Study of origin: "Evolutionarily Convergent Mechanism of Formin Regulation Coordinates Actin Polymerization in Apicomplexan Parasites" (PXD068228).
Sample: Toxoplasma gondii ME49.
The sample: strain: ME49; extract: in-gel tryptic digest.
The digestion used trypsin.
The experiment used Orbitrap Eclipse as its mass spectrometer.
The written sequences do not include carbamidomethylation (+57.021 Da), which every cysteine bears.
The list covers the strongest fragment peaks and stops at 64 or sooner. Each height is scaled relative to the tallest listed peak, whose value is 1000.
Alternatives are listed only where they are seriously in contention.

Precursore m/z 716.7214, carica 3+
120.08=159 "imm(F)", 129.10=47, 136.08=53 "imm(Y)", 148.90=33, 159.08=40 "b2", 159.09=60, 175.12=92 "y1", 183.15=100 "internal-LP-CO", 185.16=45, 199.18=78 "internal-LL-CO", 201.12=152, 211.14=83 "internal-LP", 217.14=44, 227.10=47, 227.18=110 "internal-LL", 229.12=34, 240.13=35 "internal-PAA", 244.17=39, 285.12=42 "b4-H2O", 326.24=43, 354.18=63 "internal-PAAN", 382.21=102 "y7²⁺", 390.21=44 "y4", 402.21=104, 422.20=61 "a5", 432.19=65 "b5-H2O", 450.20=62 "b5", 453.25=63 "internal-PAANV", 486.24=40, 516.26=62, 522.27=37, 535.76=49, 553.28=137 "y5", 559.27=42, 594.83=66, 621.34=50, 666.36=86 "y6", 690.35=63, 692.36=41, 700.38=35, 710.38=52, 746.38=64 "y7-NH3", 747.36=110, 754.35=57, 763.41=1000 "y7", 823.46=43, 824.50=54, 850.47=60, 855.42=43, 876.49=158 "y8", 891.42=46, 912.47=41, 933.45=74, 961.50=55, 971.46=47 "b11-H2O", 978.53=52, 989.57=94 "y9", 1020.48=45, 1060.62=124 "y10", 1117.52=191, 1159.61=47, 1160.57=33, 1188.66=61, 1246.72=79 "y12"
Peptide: SASGFPAANVSVALLPLYASGR - 99%
Formula: C97H154N26O29; Mass error: +2.3 ppm; Backbone bonds with an ion: 11 of 21; Protein's organism: Toxoplasma gondii; Stretches of unproven order: S1-A2, S3-F5, P6-V10, S11-V12, A19-G21